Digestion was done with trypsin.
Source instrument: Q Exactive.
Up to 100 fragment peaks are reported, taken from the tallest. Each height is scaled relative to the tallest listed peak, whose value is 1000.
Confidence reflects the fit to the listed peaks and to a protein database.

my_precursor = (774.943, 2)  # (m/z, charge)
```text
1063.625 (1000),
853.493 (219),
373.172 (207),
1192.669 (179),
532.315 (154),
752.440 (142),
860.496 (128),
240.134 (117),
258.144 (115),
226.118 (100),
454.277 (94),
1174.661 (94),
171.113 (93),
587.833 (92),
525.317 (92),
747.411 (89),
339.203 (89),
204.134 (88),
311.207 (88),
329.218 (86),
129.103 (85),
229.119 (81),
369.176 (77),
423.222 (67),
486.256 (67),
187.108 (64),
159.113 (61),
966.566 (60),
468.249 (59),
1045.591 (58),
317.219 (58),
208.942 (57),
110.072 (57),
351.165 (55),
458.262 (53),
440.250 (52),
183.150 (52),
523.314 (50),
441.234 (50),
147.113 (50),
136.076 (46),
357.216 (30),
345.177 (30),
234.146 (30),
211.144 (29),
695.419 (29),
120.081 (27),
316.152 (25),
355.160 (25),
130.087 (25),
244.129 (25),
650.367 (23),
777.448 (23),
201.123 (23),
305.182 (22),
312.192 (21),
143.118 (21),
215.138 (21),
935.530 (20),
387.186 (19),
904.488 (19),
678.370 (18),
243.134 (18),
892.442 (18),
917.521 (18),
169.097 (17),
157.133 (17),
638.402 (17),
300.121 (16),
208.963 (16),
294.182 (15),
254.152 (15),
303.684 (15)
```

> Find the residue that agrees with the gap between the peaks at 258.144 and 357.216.
For a gap of 99.072, the match is valine (V), with residue mass 99.068.

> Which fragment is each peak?
147.11 [y_1 +K] | 204.13 [y_2 +G] | 317.22 [y_3 +L] | 454.28 [y_4 +H] | 525.32 [y_5 +A] | 638.40 [y_6 +I] | 695.42 [y_7 +G] | 752.44 [y_8 +G] | 853.49 [y_9 +T] | 966.57 [y_10 +L] | 1063.63 [y_11 +P] | 532.32 [y_11^2] | 1192.67 [y_12 +E] | 171.11 [b_2 +IG] | 258.14 [b_3 +S] | 357.22 [b_4 +V] | 486.26 [b_5 +E] | 129.10 [y_1-18] | 130.09 [y_1-17] | 187.11 [y_2-17] | 523.31 [y_11-18^2] | 1174.66 [y_12-18] | 587.83 [y_12-18^2] | 240.13 [b_3-18] | 339.20 [b_4-18] | 468.25 [b_5-18] | 143.12 [a_2] | 329.22 [a_4] | 458.26 [a_5] | 183.15 [internal PL-28] | 201.12 [internal VE-28] | 211.14 [internal PL] | 215.14 [internal LT] | 226.12 [internal GSV-18] | 229.12 [internal VE] | 244.13 [internal GSV] | 294.18 [internal PLT-18] | 312.19 [internal PLT] | 316.15 [internal SVE] | 373.17 [internal GSVE] | 441.23 [internal EPLT] | 110.07 [imm(H)]

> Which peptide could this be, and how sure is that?
IGSVEPLTGGIAHLGK [99%]

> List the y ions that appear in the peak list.
y1, y2, y3, y4, y5, y6, y7, y8, y9, y10, y11 and y12.

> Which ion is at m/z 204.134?
m/z 204.134 is identified as y_2, representing the last 2 residues (GK), charge 1+.

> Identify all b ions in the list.
b2, b3, b4 and b5.

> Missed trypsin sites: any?
It has none.